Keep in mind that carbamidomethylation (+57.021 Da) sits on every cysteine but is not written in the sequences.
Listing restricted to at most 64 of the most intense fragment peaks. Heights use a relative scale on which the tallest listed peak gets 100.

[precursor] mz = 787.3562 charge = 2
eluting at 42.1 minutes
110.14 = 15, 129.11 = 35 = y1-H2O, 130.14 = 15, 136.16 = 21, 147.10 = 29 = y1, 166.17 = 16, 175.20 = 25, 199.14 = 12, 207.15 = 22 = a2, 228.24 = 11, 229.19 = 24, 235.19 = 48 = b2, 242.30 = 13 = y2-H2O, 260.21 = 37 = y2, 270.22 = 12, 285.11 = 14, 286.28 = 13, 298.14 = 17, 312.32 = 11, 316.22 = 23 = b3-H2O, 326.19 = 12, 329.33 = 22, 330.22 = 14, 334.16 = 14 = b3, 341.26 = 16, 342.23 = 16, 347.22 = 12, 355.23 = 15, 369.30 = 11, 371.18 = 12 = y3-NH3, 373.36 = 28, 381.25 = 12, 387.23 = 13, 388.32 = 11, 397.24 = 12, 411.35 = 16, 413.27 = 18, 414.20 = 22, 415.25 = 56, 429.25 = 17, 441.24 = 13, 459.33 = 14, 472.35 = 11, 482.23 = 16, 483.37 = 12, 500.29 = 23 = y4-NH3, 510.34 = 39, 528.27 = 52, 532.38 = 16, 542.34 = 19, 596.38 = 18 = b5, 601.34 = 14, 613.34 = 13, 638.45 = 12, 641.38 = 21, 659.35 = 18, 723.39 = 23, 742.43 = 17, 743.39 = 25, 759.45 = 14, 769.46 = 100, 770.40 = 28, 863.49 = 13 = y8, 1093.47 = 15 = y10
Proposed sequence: YAVM(+15.99)DDTSSAEQLK
Match confidence: secure, 99%
Not ruled out: nothing close
Modified residues: oxidation on M4
Monoisotopic mass: 1572.6978 Da
Matched intensity: 23%
Bonds covered: 7 of 13
Neutral mass: 1572.698 Da
Stretches of unproven order: Y1-A2, T7-Q12

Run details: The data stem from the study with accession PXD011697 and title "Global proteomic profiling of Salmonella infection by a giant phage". The sample originates from Salmonella phage SPN3US. Protease for the digest: trypsin. Data were collected on Orbitrap Fusion Lumos. Expect fragment mass errors of up to 0.5 m/z.